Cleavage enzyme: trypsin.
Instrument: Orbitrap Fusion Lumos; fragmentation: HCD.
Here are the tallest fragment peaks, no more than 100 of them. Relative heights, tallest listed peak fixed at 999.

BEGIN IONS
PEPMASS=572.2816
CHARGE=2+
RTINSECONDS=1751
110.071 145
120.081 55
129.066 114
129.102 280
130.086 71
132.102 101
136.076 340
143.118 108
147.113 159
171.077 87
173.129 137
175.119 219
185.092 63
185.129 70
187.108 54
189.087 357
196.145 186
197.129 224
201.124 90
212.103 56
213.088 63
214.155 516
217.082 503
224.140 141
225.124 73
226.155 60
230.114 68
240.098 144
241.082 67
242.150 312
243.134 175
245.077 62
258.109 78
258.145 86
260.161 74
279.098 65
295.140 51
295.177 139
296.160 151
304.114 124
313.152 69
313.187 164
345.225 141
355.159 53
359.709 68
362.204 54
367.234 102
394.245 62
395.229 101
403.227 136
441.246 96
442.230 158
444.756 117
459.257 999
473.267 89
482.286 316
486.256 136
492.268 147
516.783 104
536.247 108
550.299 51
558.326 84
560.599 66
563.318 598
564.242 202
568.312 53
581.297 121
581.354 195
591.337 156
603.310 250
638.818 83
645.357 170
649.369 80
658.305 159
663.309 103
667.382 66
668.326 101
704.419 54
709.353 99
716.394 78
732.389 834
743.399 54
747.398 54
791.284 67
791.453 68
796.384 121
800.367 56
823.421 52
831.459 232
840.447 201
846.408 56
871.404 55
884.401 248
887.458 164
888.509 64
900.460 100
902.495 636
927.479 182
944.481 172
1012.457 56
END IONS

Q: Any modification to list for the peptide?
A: No, none.

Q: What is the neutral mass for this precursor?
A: From (m/z − 1.00728) × 2 we get 1142.549 Da.

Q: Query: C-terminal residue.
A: The residue is leucine or isoleucine (L/I).

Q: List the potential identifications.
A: SESPKEPEQL
Probability correct: 99%
Alternatives: none close

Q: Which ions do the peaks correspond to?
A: 132.102 y(1), 189.087 a(2), 217.082 b(2), 242.150 y(2)-18, 243.134 y(2)-17, 260.161 y(2), 304.114 b(3), 486.256 y(4), 658.305 b(6), 743.399 y(6), 823.421 y(7)-17, 840.447 y(7), 884.401 b(8), 927.479 y(8), 1012.457 b(9)

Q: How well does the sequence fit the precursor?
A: Expected m/z 572.2800; deviation +2.7 ppm.

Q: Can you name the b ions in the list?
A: b2, b3, b6, b8 and b9.

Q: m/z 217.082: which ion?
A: The ion observed at m/z 217.082 is b(2). It represents the first 2 residues (SE), charge 1+.